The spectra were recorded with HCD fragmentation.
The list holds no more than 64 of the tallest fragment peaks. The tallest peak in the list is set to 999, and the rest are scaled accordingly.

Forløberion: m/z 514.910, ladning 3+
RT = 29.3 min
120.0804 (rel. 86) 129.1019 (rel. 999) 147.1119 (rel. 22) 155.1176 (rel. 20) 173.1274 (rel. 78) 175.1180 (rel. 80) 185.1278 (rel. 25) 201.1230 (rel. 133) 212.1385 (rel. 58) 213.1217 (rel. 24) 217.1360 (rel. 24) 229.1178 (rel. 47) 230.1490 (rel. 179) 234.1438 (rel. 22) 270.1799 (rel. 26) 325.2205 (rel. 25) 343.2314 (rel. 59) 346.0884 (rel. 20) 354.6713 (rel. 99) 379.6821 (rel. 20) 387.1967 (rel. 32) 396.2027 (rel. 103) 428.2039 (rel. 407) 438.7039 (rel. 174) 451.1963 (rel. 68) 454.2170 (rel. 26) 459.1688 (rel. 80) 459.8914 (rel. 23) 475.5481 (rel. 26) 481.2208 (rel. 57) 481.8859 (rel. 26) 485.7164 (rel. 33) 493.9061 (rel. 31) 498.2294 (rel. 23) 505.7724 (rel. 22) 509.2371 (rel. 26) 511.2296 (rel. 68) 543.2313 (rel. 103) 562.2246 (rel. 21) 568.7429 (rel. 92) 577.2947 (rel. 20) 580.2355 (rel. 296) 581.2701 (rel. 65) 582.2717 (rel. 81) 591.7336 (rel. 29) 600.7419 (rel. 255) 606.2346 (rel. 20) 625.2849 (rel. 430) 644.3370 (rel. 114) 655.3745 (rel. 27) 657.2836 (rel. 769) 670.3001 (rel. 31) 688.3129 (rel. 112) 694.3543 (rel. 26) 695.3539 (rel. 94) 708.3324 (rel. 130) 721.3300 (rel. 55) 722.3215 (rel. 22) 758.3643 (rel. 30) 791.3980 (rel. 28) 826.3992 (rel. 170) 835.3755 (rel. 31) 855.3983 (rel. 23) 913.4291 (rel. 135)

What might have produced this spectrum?
TKLDDDFKEM[Oxidation]ER 90%

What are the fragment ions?
120.0804 → Imm-F
175.1180 → y1
201.1230 → int. LD-28
212.1385 → b2-18
213.1217 → b2-17
229.1178 → int. LD
230.1490 → b2
325.2205 → b3-18
343.2314 → b3
346.0884 → int. DDD
354.6713 → y5^2
387.1967 → y3-64
396.2027 → y6-64^2
428.2039 → y6^2
451.1963 → y3
459.1688 → int. LDDD
481.2208 → y11^3
485.7164 → y7^2
509.2371 → precursor-17^3
511.2296 → y8-64^2
543.2313 → y8^2
562.2246 → y4-18
568.7429 → y9-64^2
580.2355 → y4
591.7336 → y9-18^2
600.7419 → y9^2
625.2849 → y10-64^2
644.3370 → y5-64
657.2836 → y10^2
670.3001 → b6-18
688.3129 → b6
708.3324 → y5
721.3300 → y11^2
791.3980 → y6-64
835.3755 → b7
855.3983 → y6